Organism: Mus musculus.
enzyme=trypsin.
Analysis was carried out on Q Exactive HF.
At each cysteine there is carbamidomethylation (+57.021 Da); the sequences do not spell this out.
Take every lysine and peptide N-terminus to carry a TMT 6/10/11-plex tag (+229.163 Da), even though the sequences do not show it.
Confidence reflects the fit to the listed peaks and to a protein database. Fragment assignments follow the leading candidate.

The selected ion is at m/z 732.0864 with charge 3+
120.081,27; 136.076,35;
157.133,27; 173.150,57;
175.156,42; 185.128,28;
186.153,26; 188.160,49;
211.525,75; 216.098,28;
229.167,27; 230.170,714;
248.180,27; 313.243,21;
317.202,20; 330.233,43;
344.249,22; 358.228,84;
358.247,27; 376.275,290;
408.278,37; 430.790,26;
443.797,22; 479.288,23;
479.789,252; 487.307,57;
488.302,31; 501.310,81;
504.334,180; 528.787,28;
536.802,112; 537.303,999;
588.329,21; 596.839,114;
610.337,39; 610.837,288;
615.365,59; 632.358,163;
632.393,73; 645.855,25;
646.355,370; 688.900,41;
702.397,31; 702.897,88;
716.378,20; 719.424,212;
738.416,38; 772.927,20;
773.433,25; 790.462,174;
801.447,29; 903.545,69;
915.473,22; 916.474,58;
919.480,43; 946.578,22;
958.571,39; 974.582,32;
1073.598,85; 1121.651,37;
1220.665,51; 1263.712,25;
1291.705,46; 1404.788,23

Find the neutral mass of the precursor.
2193.237 Da, found by subtracting 1.00728 from the m/z and multiplying the difference by 3.

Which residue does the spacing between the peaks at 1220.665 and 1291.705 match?
The match is alanine (A): gap 71.040, residue mass 71.037.

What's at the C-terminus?
Residue: lysine (K).

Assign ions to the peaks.
537.303 (b_5(2+)), 230.170 (cleaved tag), 646.355 (b_7(2+)), 376.275 (y_1), 610.837 (b_6(2+)), 479.789 (b_4(2+)), 719.424 (y_4), 504.334 (y_2), 790.462 (y_5), 702.897 (b_8(2+)), 1073.598 (b_5), 358.228 (b_1), 632.393 (y_3), 903.545 (y_6), 615.365 (y_3-17), 487.307 (y_2-17), 1220.665 (b_6), 1291.705 (b_7), 330.233 (a_1), 958.571 (b_4), 738.416 (b_9(2+)), 1121.651 (y_8), 974.582 (y_7), 702.397 (y_4-17), 185.128 (AL internal), 528.787 (b_5-17(2+)), 216.098 (SQ internal), 120.081 (imm. F), 157.133 (AL-28 internal), 358.247 (b_2(2+)), 773.433 (y_5-17), 1263.712 (a_7), 1404.788 (b_8), 716.378 (KQDD internal), 772.927 (b_10-18(2+))

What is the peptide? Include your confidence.
1. QKQDDFALASQQK, 0.99

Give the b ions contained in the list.
b1, b2, b4, b5, b6, b7, b8 and b9.

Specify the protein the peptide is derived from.
3-ketoacyl-CoA thiolase A, peroxisomal (Acaa1a, Q921H8), residues 197 to 209.